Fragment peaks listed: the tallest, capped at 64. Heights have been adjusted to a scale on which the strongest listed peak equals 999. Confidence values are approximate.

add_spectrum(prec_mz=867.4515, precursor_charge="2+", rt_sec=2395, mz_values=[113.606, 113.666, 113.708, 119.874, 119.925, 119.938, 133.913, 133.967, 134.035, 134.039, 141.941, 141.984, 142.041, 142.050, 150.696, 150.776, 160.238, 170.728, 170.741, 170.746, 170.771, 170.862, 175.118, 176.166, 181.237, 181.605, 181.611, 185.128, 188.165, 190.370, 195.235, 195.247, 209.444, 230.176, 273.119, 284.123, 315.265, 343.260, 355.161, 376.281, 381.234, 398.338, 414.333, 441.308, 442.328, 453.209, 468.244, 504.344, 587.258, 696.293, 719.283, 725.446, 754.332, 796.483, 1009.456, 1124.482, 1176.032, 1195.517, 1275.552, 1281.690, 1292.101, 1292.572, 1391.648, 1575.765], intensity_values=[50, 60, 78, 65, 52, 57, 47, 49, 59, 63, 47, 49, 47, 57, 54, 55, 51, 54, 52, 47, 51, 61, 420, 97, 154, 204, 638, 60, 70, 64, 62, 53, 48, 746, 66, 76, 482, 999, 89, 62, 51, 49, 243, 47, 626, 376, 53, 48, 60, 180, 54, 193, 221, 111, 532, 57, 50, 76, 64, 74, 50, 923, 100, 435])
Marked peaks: 175.12 is y1+ +R; 453.21 is y3+ +YD; 696.29 is y6+ +AGD; 1009.46 is y9+ +ALE; 1124.48 is y10+ +D; 1195.52 is y11+ +A; 1292.57 is y12+ +P; 1391.65 is y13+ +V; 343.26 is b1+ +(+229.16)-L; 442.33 is b2+ +V; 725.45 is b5+ +PAD; 796.48 is b6+ +A; 1281.69 is b11+; 273.12 is y2-NH3+; 1275.55 is y12-NH3+; 315.27 is a1+; 414.33 is a2+; 185.13 is int AL; 284.12 is int PAD; 355.16 is int PADA; 468.24 is int PADAL
Best candidate: (+229.16)-LVPADALEAGDYDR
ID confidence: 0.99
Monoisotopic mass: 1732.8835 Da
Backbone bonds with an ion: 9 of 13
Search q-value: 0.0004
Measured neutral mass: 1732.888 Da
Specificity: one end was not made by the enzyme
Order not fixed by the main ion series: L7-E8, A9-D11, Y12-D13

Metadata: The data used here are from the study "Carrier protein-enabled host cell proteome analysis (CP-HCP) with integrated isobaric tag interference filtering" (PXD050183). Sample origin: Escherichia coli. Sample conditions: strain: DH5-alpha; material: cell lysate digest; medium: LB broth. Cleavage enzyme: trypsin. Fragment spectra were generated by HCD and measured on Orbitrap Fusion.